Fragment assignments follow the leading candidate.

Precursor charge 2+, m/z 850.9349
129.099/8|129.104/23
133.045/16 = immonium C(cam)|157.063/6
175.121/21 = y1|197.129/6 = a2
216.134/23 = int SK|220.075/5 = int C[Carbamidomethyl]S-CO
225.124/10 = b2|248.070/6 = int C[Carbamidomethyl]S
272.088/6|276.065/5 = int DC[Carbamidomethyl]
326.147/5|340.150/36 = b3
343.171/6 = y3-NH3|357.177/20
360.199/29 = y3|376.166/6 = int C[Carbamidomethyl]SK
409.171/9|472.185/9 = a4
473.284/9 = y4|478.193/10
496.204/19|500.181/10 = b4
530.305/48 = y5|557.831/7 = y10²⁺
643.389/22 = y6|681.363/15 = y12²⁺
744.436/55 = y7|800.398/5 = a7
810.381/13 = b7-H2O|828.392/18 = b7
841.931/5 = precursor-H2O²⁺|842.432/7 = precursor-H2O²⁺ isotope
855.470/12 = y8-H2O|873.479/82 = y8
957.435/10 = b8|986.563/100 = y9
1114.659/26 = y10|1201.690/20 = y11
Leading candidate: [Gln->pyro-Glu]-QLDC[Carbamidomethyl]SKLETLGIGQR
Assignment confidence: 0.99
Modifications: cyclisation to pyroglutamate on the N-terminus and carbamidomethylation on C4
Calculated mass: 1699.8563 Da
Precursor error: -0.6 ppm
Intensity explained: 86%
Bonds covered: 12 of 14
Protein match: Methionine adenosyltransferase 2 subunit beta (MAT2B, Q9NZL9)
Neutral mass: 1699.855 Da
Order not shown by the fragments: Q1-L2, G13-Q14

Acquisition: Sample source (organism): Homo sapiens. Fragmentation technique: HCD.